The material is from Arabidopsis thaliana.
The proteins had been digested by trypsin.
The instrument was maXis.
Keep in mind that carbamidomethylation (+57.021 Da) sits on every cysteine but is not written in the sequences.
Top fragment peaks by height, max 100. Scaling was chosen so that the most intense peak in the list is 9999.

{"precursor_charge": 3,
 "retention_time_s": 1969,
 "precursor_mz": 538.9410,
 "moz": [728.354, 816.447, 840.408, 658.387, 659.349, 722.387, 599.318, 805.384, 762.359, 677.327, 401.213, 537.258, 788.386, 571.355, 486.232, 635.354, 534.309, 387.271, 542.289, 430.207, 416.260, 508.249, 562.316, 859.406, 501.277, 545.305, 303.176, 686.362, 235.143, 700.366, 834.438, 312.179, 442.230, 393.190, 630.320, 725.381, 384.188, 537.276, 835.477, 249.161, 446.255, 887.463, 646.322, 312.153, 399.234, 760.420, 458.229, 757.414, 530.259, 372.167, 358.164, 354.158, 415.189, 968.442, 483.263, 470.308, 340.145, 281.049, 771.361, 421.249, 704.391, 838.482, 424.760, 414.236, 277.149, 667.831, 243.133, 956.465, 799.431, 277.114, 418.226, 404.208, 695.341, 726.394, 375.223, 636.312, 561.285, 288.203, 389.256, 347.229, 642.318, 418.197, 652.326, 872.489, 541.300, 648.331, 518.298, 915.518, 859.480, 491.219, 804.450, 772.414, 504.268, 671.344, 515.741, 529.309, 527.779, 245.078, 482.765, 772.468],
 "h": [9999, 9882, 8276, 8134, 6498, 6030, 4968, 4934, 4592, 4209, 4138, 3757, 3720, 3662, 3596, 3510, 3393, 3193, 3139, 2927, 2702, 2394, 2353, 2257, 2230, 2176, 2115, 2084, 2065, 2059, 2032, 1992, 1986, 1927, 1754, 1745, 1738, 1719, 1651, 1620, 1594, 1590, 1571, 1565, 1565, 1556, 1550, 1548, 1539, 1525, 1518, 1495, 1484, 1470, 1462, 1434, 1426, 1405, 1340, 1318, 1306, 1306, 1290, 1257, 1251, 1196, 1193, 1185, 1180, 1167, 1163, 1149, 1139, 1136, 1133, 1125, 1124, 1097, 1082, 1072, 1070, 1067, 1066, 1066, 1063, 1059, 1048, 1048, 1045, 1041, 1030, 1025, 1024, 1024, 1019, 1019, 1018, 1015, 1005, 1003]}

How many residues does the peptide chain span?
The peptide has 14 residues.

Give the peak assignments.
ion	m/z
y(3) +GAR	303.18
y(4) +L	416.26
y(5) +E	545.31
y(6) +N	659.35
y(7) +E	788.39
y(8) +V	887.46
b(3) +REE	415.19
b(4) +A	486.23
b(5) +I	599.32
b(6) +E	728.35
b(8) +VE	956.47
y(4)-NH3	399.23
y(6)-NH3	642.32
y(7)-NH3	771.36

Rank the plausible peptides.
#1 REEAIEVENELGAR (prob. 99%)

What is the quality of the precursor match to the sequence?
Expected m/z 538.9409; deviation +0.2 ppm.

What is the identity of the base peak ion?
The ion b(6) gives the peak at m/z 728.354; it corresponds to the first 6 residues (REEAIE), charge 1+.